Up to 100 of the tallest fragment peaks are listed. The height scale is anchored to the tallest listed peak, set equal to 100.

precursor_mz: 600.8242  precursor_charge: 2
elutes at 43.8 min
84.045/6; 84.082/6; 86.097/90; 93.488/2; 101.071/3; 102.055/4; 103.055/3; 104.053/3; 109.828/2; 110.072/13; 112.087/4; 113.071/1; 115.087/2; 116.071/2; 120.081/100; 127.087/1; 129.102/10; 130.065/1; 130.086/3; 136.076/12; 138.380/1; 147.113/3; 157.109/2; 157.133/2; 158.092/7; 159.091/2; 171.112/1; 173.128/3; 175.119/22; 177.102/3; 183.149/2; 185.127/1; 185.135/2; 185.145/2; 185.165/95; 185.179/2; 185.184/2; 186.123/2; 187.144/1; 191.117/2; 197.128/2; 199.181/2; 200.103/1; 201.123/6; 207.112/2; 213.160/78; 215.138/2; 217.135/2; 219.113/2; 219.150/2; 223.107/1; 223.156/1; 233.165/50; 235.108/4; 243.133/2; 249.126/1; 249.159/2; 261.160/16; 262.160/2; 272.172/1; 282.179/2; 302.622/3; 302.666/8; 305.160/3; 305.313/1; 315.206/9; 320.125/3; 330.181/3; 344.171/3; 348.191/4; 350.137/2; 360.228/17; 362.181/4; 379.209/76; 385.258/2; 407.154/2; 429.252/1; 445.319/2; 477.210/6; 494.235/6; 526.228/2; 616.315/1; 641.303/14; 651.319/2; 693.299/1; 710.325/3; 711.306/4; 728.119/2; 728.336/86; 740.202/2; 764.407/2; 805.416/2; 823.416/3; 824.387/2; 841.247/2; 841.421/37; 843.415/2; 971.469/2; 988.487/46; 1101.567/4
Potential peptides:
1. VLFISFDGFR (confidence 99%)
Elemental formula: C59H85N13O14 | Error: -0.0 ppm | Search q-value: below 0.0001 | Precursor neutral mass: 1199.634 Da | Order taken from the database: G8-F9
Fragment ions: [(175.119, "y_1"), (379.209, "y_3"), (494.235, "y_4"), (641.303, "y_5"), (728.336, "y_6"), (841.421, "y_7"), (988.487, "y_8"), (1101.567, "y_9"), (213.160, "b_2"), (360.228, "b_3"), (157.109, "y_1-18"), (158.092, "y_1-17"), (305.160, "y_2-17"), (362.181, "y_3-17"), (477.210, "y_4-17"), (710.325, "y_6-18"), (711.306, "y_6-17"), (823.416, "y_7-18"), (824.387, "y_7-17"), (971.469, "y_8-17"), (185.165, "a_2"), (173.128, "internal-IS-28"), (201.123, "internal-IS"), (207.112, "internal-SF-28"), (233.165, "internal-LF-28"), (235.108, "internal-SF"), (261.160, "internal-LF"), (320.125, "internal-FDG"), (330.181, "internal-FIS-18"), (348.191, "internal-FIS"), (350.137, "internal-SFD"), (407.154, "internal-SFDG"), (86.097, "Imm-L/I"), (112.087, "Imm-R-17"), (120.081, "Imm-F")]

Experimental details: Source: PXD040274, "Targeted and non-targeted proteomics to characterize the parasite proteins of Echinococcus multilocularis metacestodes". Biological source: Echinococcus multilocularis. Sample conditions: material: metacestode vesicle tissue; method: nanoLC C18, Q Exactive, data-dependent label-free. The digesting enzyme was trypsin. Fragmentation type: HCD.